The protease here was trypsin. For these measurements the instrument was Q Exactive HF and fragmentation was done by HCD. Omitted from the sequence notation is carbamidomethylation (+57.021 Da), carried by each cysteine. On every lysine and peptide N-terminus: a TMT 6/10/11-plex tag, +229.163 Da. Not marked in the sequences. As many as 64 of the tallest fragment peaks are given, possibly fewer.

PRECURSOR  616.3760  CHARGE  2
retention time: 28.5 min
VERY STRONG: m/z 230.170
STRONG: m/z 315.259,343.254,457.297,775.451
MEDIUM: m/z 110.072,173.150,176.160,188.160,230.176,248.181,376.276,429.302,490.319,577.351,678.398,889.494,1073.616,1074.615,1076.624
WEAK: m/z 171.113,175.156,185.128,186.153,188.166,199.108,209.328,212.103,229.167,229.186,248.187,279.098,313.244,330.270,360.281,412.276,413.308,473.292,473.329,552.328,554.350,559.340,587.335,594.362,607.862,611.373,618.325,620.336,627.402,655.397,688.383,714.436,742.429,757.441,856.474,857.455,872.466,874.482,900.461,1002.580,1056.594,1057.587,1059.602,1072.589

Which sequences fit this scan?
LNPTSNK
Conf.: high

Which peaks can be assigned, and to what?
{"internal PT-CO": 171.113, "internal PT": 199.108, "internal NP": 212.103, "intact tag": 230.170, "a1": 315.259, "b1": 343.254, "y1": 376.276, "a2": 429.302, "b2": 457.297, "y2-NH3": 473.292, "y2": 490.319, "b3": 554.350, "y3-H2O": 559.340, "y3": 577.351, "precursor-NH3(2+)": 607.862, "a4": 627.402, "b4": 655.397, "y4": 678.398, "a5": 714.436, "b5": 742.429, "y5-H2O": 757.441, "y5": 775.451, "b6": 856.474, "y6-NH3": 872.466, "y6": 889.494}

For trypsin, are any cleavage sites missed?
None.